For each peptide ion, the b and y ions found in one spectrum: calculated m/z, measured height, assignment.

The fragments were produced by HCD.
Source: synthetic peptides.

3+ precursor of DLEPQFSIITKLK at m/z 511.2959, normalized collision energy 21
[229.118,29%] <b2+>,
[358.161,12%] <b3+>,
[489.340,2%] <y4+>,
[539.337,2%] <y9++>,
[587.863,100%] <y10++>,
[602.424,3%] <y5+>,
[652.385,58%] <y11++>,
[802.540,1%] <y7+>,
[949.608,2%] <y8+>

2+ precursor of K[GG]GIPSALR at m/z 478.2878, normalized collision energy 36
[175.119,11%] <y1+>,
[272.166,4%] <y5++>,
[288.203,1%] <y2+>,
[300.167,9%] <b2+>,
[359.240,2%] <y3+>,
[413.251,17%] <b3+>,
[446.272,5%] <y4+>,
[543.325,100%] <y5+>,
[656.409,13%] <y6+>,
[713.430,32%] <y7+>

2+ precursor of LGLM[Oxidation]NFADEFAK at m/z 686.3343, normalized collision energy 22
[147.113,27%] <y1+>,
[171.113,11%] <b2+>,
[218.150,32%] <y2+>,
[284.197,29%] <b3+>,
[365.218,28%] <y3+>,
[431.232,48%] <b4+>,
[494.261,33%] <y4+>,
[544.740,60%] <y9++>,
[601.282,100%] <y10++>,
[609.288,29%] <y5+>,
[629.792,54%] <y11++>,
[680.325,91%] <y6+>,
[692.344,13%] <b6+>,
[763.381,6%] <b7+>,
[827.393,25%] <y7+>,
[878.408,11%] <b8+>,
[941.436,48%] <y8+>,
[1007.450,6%] <b9+>,
[1088.472,30%] <y9+>,
[1154.519,5%] <b10+>,
[1201.556,3%] <y10+>,
[1225.556,6%] <b11+>,
[1258.577,11%] <y11+>

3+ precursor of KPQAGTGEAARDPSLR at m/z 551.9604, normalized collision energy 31
[175.119,15%] <y1+>,
[226.155,13%] <b2+>,
[354.214,3%] <b3+>,
[425.251,3%] <b4+>,
[443.249,16%] <y8++>,
[472.288,96%] <y4+>,
[536.281,5%] <y10++>,
[587.315,3%] <y5+>,
[591.797,66%] <b12++>,
[615.315,20%] <y12++>,
[650.834,46%] <y13++>,
[683.839,6%] <b14++>,
[714.863,41%] <y14++>,
[740.381,4%] <b15++>,
[763.390,100%] <y15++>,
[769.384,8%] <b8+>

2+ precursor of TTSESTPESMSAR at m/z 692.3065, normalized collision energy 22
[203.103,21%] <b2+>,
[246.156,3%] <y2+>,
[290.135,2%] <b3+>,
[333.188,6%] <y3+>,
[389.182,2%] <y7++>,
[419.177,12%] <b4+>,
[464.229,2%] <y4+>,
[506.209,6%] <b5+>,
[551.261,6%] <y5+>,
[591.259,18%] <y11++>,
[607.257,12%] <b6+>,
[641.783,2%] <y12++>,
[680.303,1%] <y6+>,
[777.356,100%] <y7+>,
[878.404,23%] <y8+>,
[965.436,30%] <y9+>,
[1094.478,9%] <y10+>,
[1181.510,27%] <y11+>

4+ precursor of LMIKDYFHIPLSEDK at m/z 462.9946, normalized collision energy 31
[147.113,17%] <y1+>,
[239.611,2%] <y4++>,
[245.132,21%] <b2+>,
[262.140,37%] <y2+>,
[344.679,39%] <y6++>,
[350.181,1%] <b8+++>,
[358.216,2%] <b3+>,
[391.182,7%] <y3+>,
[401.221,3%] <y7++>,
[420.227,1%] <b10+++>,
[455.222,2%] <y11+++>,
[469.751,3%] <y8++>,
[478.214,64%] <y4+>,
[497.921,2%] <y12+++>,
[524.768,49%] <b8++>,
[535.615,2%] <y13+++>,
[579.296,4%] <y14+++>,
[581.310,10%] <b9++>,
[591.298,21%] <y5+>,
[624.817,2%] <y10++>,
[629.836,5%] <b10++>,
[682.330,9%] <y11++>,
[688.351,100%] <y6+>,
[746.378,18%] <y12++>,
[764.401,3%] <b6+>,
[801.435,7%] <y7+>,
[802.920,3%] <y13++>,
[911.470,20%] <b7+>,
[938.494,3%] <y8+>,
[1048.528,9%] <b8+>,
[1085.563,1%] <y9+>,
[1161.613,2%] <b9+>

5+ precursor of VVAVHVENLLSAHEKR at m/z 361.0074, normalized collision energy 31
[175.119,29%] <y1+>,
[199.144,17%] <b2+>,
[270.181,4%] <b3+>,
[285.161,88%] <y4++>,
[303.214,30%] <y2+>,
[320.680,21%] <y5++>,
[364.196,100%] <y6++>,
[420.738,17%] <y7++>,
[432.257,41%] <y3+>,
[506.309,14%] <b5+>,
[569.315,30%] <y4+>,
[605.377,6%] <b6+>,
[640.353,8%] <y5+>,
[727.385,11%] <y6+>,
[734.420,11%] <b7+>,
[848.462,21%] <b8+>